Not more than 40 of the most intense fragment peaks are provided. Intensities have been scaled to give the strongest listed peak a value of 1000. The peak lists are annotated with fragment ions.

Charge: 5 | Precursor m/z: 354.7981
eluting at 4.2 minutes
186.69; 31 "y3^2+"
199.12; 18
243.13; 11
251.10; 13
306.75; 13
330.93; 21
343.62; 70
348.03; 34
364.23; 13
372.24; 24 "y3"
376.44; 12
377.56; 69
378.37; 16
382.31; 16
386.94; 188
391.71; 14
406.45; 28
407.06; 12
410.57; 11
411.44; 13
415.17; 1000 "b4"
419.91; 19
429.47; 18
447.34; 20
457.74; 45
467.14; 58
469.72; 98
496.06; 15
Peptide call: NRSGTKAPETKPMKPK - fair
Observed mass: 1768.954 Da

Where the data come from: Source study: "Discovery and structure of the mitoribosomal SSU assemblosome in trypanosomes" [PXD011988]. Derived from Trypanosoma brucei brucei TREU927. Sample conditions: strain: TREU927; material: affinity-purified mitoribosomal small subunit assembly intermediate. Enzyme used for proteolysis: trypsin. The mass spectrometer used for acquisition was LTQ Orbitrap Elite. Fragments were measured at unit resolution, so match them within 0.5 m/z.